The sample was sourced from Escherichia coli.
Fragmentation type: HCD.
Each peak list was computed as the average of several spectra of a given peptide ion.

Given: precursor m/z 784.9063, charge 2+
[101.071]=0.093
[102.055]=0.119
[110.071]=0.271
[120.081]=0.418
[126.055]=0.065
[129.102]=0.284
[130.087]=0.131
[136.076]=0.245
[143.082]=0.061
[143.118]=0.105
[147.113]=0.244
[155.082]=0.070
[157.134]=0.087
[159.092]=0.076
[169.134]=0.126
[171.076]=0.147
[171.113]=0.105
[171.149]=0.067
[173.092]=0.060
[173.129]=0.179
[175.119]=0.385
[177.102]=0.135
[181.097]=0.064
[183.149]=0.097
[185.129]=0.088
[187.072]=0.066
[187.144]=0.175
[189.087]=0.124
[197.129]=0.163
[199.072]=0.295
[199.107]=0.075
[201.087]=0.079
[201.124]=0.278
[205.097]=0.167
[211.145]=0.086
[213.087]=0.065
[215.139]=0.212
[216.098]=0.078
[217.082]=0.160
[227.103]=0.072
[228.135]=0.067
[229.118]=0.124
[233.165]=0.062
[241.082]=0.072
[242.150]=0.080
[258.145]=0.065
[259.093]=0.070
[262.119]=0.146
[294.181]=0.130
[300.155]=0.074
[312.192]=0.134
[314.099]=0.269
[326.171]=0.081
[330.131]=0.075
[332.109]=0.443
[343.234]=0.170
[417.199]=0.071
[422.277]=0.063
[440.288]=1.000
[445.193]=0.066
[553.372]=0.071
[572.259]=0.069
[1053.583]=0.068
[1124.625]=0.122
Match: N[Deamidated]TDIAEELELPPVK
Match confidence: confident, 99%
Chemical formula: C69H113N15O26
Calculated monoisotopic mass: 1567.7981 Da
Protein: Iron-sulfur cluster assembly scaffold protein IscU (iscU, P0ACD4)
Position in protein: 90-103
Protein's organism: Escherichia coli
Residues the ladder does not order: N1-T2, E6-E9, P12-V13
Fragment matches:
- immonium E, 102.06
- y1-H2O, 129.10
- y1-NH3, 130.09
- y1, 147.11
- a2, 189.09
- b2-H2O, 199.07
- b2, 217.08
- int PPV, 294.18
- int DIA, 300.16
- b3-H2O, 314.10
- int AEE, 330.13
- b3, 332.11
- y3, 343.23
- a4, 417.20
- y4-H2O, 422.28
- y4, 440.29
- b4, 445.19
- y5, 553.37
- y9, 1053.58
- y10, 1124.63